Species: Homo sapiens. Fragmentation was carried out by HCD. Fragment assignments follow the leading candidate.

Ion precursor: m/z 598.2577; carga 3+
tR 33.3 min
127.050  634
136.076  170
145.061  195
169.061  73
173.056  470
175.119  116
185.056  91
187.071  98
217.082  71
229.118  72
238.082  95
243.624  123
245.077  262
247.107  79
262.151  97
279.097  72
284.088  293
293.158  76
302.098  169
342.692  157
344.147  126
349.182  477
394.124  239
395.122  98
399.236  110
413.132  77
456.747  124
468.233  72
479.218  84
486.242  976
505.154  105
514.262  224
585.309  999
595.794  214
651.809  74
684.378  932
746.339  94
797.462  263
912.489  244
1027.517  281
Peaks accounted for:
| m/z | ion |
|---|---|
| 175.119 | y1+ |
| 262.151 | y2+ |
| 349.182 | y3+ |
| 486.242 | y4+ |
| 243.624 | y4++ |
| 585.309 | y5+ |
| 293.158 | y5++ |
| 684.378 | y6+ |
| 342.692 | y6++ |
| 797.462 | y7+ |
| 399.236 | y7++ |
| 912.489 | y8+ |
| 456.747 | y8++ |
| 1027.517 | y9+ |
| 514.262 | y9++ |
| 595.794 | y10++ |
| 746.339 | y13++ |
| 173.056 | b2+ |
| 302.098 | b3+ |
| 468.233 | y4-H2O+ |
| 284.088 | b3-H2O+ |
| 145.061 | a2+ |
| 169.061 | int(EG-H2O) |
| 187.071 | int(EG) |
| 217.082 | int(DE-CO) |
| 229.118 | int(DI) |
| 245.077 | int(DE) |
| 279.097 | int(YD) |
| 344.147 | int(DDI) |
| 394.124 | int(YDD) |
| 136.076 | Imm-Y |
Call: GDEGDEYDDIVVHSSR
Match probability: 99%
Modifications: none; Chemical formula: C73H109N21O32; Calculated monoisotopic mass: 1791.7548 Da; Error: -1.9 ppm; Matched intensity: 86%; Cleavages seen: 12 of 15; Protein: NF-kappa-B inhibitor beta (NFKBIB, Q15653); Protein positions: 320-335; Measured neutral mass: 1791.751 Da